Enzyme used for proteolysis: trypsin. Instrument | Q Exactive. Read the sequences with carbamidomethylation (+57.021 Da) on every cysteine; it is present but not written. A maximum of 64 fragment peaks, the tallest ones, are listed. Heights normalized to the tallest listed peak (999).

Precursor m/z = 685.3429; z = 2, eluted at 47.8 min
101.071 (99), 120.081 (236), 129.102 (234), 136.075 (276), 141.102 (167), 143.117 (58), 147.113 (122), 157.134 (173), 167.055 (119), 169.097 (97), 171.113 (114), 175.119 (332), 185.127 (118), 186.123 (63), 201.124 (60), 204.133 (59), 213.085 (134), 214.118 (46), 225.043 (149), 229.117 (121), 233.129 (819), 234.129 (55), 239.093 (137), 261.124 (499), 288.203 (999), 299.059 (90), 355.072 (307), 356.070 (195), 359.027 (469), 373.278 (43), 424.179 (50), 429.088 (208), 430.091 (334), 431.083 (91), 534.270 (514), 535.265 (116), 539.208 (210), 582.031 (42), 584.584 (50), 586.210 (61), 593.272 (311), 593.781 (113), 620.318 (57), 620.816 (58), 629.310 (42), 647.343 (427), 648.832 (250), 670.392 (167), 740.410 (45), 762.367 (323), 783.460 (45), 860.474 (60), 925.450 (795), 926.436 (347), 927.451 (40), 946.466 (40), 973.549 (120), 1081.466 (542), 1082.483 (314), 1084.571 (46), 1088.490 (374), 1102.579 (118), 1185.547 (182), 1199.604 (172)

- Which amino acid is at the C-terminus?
  Arginine, written R.

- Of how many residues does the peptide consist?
  11 residues in total.

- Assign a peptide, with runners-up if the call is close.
  LAPYYDLPFDR (99%)

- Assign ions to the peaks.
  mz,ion
120.081,immonium F
136.075,immonium Y
157.134,a2
175.119,y1
185.127,b2
424.179,int(PYY)
534.270,y4
539.208,int(PYYD)
593.272,y9 2+
647.343,y5
762.367,y6
925.450,y7
1088.490,y8
1185.547,y9

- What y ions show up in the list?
  y1, y4, y5, y6, y7, y8 and y9.

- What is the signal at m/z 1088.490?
  m/z 1088.490: y8, the last 8 residues (YYDLPFDR), charge 1+.

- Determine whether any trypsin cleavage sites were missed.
  No site was missed.